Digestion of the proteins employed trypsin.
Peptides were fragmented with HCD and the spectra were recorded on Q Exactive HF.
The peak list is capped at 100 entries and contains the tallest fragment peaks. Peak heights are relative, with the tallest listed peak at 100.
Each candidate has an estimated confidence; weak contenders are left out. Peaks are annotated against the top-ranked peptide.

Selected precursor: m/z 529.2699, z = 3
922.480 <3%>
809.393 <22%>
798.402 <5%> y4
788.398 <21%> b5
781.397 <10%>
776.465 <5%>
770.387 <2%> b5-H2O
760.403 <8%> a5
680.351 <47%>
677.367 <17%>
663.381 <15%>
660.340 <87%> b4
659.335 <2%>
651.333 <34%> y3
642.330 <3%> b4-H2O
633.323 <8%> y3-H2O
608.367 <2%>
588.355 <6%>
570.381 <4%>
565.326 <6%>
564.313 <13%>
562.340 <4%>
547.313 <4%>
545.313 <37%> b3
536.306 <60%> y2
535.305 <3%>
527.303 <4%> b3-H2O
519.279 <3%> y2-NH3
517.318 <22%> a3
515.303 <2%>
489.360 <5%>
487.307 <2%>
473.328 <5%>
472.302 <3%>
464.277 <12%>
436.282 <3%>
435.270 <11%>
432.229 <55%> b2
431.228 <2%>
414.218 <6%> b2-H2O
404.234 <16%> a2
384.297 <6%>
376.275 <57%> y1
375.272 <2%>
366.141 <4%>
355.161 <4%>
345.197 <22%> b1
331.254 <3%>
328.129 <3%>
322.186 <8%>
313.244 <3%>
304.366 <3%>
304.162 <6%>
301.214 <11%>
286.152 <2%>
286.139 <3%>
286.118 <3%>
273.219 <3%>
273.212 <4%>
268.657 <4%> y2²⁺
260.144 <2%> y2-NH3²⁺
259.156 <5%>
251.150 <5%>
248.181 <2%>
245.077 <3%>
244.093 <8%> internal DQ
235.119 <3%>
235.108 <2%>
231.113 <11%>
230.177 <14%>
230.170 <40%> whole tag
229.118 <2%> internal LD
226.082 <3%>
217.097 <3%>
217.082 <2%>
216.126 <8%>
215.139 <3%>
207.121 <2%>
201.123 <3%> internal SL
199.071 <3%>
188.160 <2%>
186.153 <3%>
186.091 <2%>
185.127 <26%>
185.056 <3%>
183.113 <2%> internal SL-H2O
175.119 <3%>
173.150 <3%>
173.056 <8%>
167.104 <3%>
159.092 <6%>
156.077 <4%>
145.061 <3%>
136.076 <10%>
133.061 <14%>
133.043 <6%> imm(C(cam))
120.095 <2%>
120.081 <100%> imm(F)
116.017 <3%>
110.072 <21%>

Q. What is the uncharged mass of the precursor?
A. Take the m/z, subtract 1.00728, multiply what remains by 3, and you get 1584.788 Da.

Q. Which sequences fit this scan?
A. [+229.1629]-DSLDQFDC[+57.0215]K[+229.1629]
Match confidence: confident, 99%

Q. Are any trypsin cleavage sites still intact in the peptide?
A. Missed cleavages: none.